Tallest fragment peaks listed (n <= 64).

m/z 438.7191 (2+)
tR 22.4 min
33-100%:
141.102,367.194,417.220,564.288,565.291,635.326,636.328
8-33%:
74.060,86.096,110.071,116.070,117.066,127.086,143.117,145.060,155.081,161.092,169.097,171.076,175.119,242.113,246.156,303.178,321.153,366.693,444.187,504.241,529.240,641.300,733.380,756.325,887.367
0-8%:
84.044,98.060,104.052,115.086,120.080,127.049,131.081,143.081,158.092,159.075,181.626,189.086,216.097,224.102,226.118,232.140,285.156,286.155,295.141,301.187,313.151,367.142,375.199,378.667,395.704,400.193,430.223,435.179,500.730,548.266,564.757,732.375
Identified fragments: 175.119 y1, 232.140 y2, 303.178 y3, 417.220 y4, 564.288 y5, 635.326 y6, 732.375 y7, 366.693 y7 2+, 145.060 b2, 242.113 b3, 313.151 b4, 158.092 y1-NH3, 400.193 y4-NH3, 127.049 b2-H2O, 224.102 b3-H2O, 295.141 b4-H2O, 117.066 a2, 285.156 a4, 226.118 GPA internal, 120.080 Imm-F
Putative IDs:
  SGPAFNAGR 0.99
Precursor error: -1.5 ppm
Matched intensity: 28%
Backbone bonds with an ion: 7 of 8
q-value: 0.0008
Residues the ladder does not order: S1-G2

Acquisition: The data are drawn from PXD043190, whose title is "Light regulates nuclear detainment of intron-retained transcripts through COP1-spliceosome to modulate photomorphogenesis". The sample was obtained from Arabidopsis thaliana. The peptides come from proteins digested with trypsin. These are HCD spectra acquired on Orbitrap Fusion.